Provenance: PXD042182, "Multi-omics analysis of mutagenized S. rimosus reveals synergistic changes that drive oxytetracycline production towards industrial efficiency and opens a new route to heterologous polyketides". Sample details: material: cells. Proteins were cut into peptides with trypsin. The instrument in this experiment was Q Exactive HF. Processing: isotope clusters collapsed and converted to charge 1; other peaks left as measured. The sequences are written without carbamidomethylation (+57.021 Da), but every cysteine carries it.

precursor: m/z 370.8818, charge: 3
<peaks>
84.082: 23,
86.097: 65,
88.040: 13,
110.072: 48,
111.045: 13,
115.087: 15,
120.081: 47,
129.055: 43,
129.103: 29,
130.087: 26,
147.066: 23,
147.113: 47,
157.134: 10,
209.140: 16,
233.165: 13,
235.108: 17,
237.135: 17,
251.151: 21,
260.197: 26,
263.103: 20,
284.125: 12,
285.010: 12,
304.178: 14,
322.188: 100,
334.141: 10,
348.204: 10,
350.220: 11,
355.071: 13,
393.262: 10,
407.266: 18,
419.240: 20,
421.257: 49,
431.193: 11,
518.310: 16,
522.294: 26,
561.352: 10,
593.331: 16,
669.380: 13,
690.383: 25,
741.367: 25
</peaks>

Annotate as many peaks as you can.
147.113,y1
260.197,y2
407.266,y3
522.294,y4
593.331,y5
690.383,y6
322.188,b3
421.257,b4
518.310,b5
129.103,y1-H2O
130.087,y1-NH3
304.178,b3-H2O
157.134,a2
393.262,a4
209.140,int. HV-CO
235.108,int. DF-CO
237.135,int. HV
251.151,int. LH
263.103,int. DF
284.125,int. PAD
334.141,int. ADF
350.220,int. LHV
431.193,int. PADF
84.082,Imm-K-NH3
86.097,Imm-L/I
88.040,Imm-D
110.072,Imm-H
120.081,Imm-F

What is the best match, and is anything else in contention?
ALHVPADFIK
Assignment confidence: 99%